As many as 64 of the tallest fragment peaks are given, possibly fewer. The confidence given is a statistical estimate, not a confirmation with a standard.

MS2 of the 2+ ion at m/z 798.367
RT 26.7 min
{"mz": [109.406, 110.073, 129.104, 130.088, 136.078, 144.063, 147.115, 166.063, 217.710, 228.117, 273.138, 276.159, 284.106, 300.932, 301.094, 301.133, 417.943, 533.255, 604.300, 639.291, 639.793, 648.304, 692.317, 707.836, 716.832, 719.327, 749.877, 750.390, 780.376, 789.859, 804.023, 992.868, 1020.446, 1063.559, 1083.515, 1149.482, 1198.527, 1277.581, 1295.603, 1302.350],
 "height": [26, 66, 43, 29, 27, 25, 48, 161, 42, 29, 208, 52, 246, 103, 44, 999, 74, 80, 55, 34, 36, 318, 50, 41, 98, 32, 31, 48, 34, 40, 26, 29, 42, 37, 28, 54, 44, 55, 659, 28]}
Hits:
1. YHPDLNHDAGAEEK (confident)
Theoretical neutral mass: 1594.7012 Da
Explained intensity: 72%
Precursor neutral mass: 1594.719 Da
Residues whose order the peaks leave open: P3-D4, L5-H7, G10-E12
Labelled peaks: 147.115: y1 +K, 276.159: y2 +E, 533.255: y5 +GAE, 604.300: y6 +A, 719.327: y7 +D, 1083.515: y10 +LNH, 1295.603: y12 +PD, 648.304: y12^2, 716.832: y13^2 +H, 301.133: b2 +YH, 129.104: y1-18, 130.088: y1-17, 1277.581: y12-18, 639.291: y12-18^2, 639.793: y12-17^2, 707.836: y13-18^2, 273.138: a2, 789.859: p-17^2, 110.073: immonium H, 136.078: immonium Y

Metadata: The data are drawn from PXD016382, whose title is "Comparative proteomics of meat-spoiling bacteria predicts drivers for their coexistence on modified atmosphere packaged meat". Cleavage enzyme: trypsin. Measured on Q Exactive HF-X (HCD).